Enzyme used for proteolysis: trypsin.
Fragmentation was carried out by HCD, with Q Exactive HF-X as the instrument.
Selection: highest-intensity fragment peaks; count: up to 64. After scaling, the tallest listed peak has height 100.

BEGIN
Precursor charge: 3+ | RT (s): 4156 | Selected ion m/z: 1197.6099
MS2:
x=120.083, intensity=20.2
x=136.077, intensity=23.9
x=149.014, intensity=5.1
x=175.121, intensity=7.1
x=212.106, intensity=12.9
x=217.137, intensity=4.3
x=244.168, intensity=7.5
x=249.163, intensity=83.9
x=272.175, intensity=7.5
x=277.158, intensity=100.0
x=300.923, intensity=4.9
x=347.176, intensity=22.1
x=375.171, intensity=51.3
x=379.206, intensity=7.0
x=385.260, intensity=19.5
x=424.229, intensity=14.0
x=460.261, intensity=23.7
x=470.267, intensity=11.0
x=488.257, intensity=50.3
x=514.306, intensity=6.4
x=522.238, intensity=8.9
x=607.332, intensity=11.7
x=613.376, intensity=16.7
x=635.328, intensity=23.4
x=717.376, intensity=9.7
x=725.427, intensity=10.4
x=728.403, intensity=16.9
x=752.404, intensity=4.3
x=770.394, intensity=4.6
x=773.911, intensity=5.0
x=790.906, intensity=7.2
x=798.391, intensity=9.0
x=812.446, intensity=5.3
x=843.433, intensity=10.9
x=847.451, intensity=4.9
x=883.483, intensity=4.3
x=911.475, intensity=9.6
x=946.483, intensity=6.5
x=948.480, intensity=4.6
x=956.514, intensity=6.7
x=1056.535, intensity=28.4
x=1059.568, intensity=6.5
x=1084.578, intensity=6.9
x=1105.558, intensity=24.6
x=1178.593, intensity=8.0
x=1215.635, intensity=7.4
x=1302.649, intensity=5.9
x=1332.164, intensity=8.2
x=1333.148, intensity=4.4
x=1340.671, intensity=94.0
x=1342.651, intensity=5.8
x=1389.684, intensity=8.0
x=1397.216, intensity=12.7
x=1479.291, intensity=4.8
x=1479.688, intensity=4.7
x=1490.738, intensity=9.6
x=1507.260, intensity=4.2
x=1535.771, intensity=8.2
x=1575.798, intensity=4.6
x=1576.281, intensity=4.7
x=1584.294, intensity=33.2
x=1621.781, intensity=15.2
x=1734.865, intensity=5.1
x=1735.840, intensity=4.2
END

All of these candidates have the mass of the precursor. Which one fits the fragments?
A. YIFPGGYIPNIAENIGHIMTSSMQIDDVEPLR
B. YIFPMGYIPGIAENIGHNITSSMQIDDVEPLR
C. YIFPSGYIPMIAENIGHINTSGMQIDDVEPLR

YIFPGGYIPNIAENIGHIMTSSMQIDDVEPLR, listed as A. Count of matched b and y ions: 23 for A, 15 for B and 12 for C.

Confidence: secure, 99%
Peak assignments:
ion	m/z
immonium F	120.083
immonium Y	136.077
y1	175.121
internal-PN	212.106
a2	249.163
b2	277.158
internal-PGGY	375.171
y3	385.260
b3	424.229
internal-YIPN	488.257
y4	514.306
a6	607.332
y5	613.376
b6	635.328
y6	728.403
a7	770.394
b7	798.391
y7	843.433
a8	883.483
b8	911.475
y8	956.514
y29+++	1056.535
y9	1084.578
b10-NH3	1105.558
y21++	1178.593
y11	1302.649
y24-NH3++	1332.164
y24++	1340.671
y12	1389.684
y25++	1397.216
y13	1490.738
y27++	1507.260
y28++	1535.771
y29-NH3++	1575.798
y29++	1584.294
y14	1621.781
y15	1734.865